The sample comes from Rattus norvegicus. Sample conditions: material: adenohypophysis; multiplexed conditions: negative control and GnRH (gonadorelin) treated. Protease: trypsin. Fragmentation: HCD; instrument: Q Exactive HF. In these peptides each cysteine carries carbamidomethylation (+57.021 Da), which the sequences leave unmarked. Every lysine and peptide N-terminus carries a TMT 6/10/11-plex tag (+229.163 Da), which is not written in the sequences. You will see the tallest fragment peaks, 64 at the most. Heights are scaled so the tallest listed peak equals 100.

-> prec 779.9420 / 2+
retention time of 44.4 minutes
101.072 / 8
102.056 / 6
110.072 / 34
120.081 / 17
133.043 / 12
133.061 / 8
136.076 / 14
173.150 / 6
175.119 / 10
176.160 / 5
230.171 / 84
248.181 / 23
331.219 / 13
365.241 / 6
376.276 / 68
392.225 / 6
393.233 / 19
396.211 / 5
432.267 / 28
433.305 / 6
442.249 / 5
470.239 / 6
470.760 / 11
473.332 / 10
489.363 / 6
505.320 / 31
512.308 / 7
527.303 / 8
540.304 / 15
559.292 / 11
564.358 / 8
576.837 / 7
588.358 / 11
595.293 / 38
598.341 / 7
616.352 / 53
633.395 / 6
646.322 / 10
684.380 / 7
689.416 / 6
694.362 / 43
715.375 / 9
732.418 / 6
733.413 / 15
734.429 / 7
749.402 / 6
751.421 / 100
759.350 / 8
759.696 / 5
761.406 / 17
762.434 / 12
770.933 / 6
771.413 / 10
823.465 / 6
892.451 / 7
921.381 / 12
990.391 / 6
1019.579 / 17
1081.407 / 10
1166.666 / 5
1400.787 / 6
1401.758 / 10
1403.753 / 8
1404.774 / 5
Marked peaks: {"y1 +K": 376.276, "y3 +ST": 564.358, "y5 +CV": 823.465, "y7 +PV": 1019.579, "y8 +F": 1166.666, "b1 +Y": 393.233, "b2 +F": 540.304, "a1": 365.241, "a2": 512.308, "p-H2O²⁺": 770.933, "p-NH3²⁺": 771.413, "immonium F": 120.081, "immonium C(cam)": 133.043, "immonium Y": 136.076, "cleaved tag": 230.171}
Potential peptides:
1) YFPVCVSTK [almost certain, 98%]
Theoretical neutral mass: 1557.8631 Da
Bond coverage: 5 of 8
Source protein: WASH complex subunit 1 (Washc1, B2RYF7)
Position in protein: 141-149
Protein's organism: Rattus norvegicus
Observed mass: 1557.869 Da